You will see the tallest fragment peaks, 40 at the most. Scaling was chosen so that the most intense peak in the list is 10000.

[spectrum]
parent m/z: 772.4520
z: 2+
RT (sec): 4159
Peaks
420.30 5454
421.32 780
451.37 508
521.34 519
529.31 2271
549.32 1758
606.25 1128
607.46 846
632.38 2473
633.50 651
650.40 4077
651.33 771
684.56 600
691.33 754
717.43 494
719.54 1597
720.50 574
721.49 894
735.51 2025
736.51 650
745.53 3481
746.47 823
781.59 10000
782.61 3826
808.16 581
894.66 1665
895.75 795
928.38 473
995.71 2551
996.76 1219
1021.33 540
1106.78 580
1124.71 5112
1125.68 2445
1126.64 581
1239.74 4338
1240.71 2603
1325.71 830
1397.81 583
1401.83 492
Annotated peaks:
- 684.56: y6
- 781.59: y7 +P
- 894.66: y8 +I
- 995.71: y9 +T
- 1124.71: y10 +E
- 420.30: b1 +(+304.21)-D
- 549.32: b2 +E
- 650.40: b3 +T
- 1106.78: y10-H2O
- 632.38: b3-H2O
- 745.53: b4-H2O
- 521.34: a2
- 735.51: a4
- 421.32: b1 13C
- 633.50: b3-H2O 13C
- 651.33: b3 13C
- 746.47: b4-H2O 13C
- 782.61: y7 13C
- 895.75: y8 13C
- 996.76: y9 13C
Best hit: (+304.21)-DETIPPVSLLR
Confidence: 99%
Modifications: an iTRAQ 8-plex tag on the N-terminus
Chemical formula: C62[13C]7H118N17[15N]O21
Calculated mass: 1542.8924 Da
Backbone bonds with an ion: 5 of 10
Observed mass: 1542.889 Da

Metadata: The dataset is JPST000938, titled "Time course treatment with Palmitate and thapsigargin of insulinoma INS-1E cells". organism=Rattus rattus. Recorded for this sample: material: INS-1E insulinoma cells; strain: INS-1E. Proteins were proteolysed with trypsin. Fragmentation was carried out by CID, with LTQ Orbitrap Velos as the instrument. Low-resolution MS/MS; allow 0.5 m/z on fragment masses.